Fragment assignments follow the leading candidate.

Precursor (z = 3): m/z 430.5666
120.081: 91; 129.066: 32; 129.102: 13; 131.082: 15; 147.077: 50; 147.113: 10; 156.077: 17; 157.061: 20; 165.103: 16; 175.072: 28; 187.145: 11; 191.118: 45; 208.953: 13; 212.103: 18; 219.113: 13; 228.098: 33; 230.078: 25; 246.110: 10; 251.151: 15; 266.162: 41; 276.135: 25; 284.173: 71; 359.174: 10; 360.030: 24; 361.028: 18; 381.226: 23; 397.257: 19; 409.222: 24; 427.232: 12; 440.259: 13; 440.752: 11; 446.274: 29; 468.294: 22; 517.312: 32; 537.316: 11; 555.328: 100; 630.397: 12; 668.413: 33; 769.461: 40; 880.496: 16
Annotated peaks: 147.113 y1 +K, 284.173 y2 +H, 397.257 y3 +L, 468.294 y4 +A, 555.328 y5 +S, 668.413 y6 +I, 769.461 y7 +T, 175.072 b2 +SS, 246.110 b3 +A, 129.102 y1-H2O, 266.162 y2-H2O, 537.316 y5-H2O, 880.496 y8-NH3, 440.259 y8-H2O^2+, 440.752 y8-NH3^2+, 157.061 b2-H2O, 228.098 b3-H2O, 147.077 a2, 191.118 int. AF-CO, 219.113 int. AF, 251.151 int. LH, 276.135 int. FQ, 409.222 int. SALH, 120.081 imm. F
Peptide candidates:
  SSAFQTISALHK	near certain
Chemical formula: C57H92N16O18
Mass error: +0.3 ppm
Intensity explained: 71%
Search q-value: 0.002
Protein: MYH6_7 (MEDL_36678, A0A8S3SV11)
Protein's organism: Mytilus edulis
Neutral mass: 1288.678 Da

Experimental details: Organism(s): Mytilus edulis. The protease here was trypsin. Measurements were performed with Orbitrap Fusion as the instrument.